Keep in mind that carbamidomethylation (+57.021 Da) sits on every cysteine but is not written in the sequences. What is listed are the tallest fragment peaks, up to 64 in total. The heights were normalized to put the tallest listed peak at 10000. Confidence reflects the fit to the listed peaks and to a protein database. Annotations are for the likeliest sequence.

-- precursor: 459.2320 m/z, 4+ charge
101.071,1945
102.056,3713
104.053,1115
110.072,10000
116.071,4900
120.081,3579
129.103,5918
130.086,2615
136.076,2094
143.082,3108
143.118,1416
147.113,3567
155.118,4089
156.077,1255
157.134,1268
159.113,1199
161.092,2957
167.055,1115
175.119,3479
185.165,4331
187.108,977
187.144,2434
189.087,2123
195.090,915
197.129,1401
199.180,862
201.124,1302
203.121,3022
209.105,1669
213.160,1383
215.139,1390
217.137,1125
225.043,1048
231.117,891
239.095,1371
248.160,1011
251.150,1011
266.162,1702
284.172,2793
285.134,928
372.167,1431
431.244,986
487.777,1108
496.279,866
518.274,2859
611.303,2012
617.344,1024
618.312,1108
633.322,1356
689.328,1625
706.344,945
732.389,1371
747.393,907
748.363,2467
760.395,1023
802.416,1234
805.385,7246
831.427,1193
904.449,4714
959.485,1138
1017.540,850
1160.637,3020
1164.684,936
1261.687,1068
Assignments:
y1 +K: 147.113
y2 +H: 284.172
y3 +F: 431.244
y4 +S: 518.274
y5 +V: 617.344
y14^2+: 802.416
b2 +VM: 231.117
b7: 760.395
b8 +A: 831.427
b9 +Q: 959.485
y1-18: 129.103
y1-17: 130.086
y2-18: 266.162
a2: 203.121
SFH internal: 372.167
imm. Q: 101.071
imm. E: 102.056
imm. M: 104.053
imm. H: 110.072
imm. F: 120.081
Best match: VMLHAHAAQEEVSFHK - 99%
PTMs: none | Elemental formula: C81H124N24O23S | Intensity explained: 38% | Backbone bonds with an ion: 9 of 15 | Species: Trypanosoma brucei | Precursor neutral mass: 1832.899 Da | Residues the ladder does not order: V1-M2, L3-A7

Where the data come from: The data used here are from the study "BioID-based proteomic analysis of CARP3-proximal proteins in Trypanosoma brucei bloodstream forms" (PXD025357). The sample was obtained from Trypanosoma brucei. Experimental condition: material: cells; time: bloodstream form. The digest was prepared with trypsin. MS used: Q Exactive. Charge deconvolution was applied to those fragments whose charge was readable.